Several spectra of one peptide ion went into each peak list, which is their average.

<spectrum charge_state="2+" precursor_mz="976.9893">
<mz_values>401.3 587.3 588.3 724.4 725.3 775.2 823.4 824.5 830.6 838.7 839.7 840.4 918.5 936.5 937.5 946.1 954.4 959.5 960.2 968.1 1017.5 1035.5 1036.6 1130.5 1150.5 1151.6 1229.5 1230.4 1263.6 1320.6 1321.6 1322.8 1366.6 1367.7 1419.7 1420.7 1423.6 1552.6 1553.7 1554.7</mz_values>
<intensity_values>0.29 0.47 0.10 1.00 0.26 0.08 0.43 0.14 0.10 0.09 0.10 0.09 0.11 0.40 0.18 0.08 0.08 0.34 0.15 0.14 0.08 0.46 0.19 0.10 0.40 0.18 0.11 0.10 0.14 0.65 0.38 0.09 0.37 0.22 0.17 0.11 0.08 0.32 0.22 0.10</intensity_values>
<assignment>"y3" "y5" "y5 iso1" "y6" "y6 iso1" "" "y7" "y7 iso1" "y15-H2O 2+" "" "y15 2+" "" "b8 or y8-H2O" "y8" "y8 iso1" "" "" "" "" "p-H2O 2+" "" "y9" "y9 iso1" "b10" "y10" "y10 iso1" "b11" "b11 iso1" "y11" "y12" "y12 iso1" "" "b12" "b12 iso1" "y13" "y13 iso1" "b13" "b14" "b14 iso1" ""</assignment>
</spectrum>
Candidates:
1) FQEEVGLDVLVHGEPER (0.99)
Modifications: none
Monoisotopic mass: 1951.9640 Da
Share of listed intensity explained: 87%
Backbone bonds with an ion: 12 of 16
Stretches of unproven order: F1-Q2, P15-R17

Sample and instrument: The sample material stems from Schizosaccharomyces pombe. Ion dissociation was performed by CID. Fragment masses are of low resolution, good to about 0.5 m/z.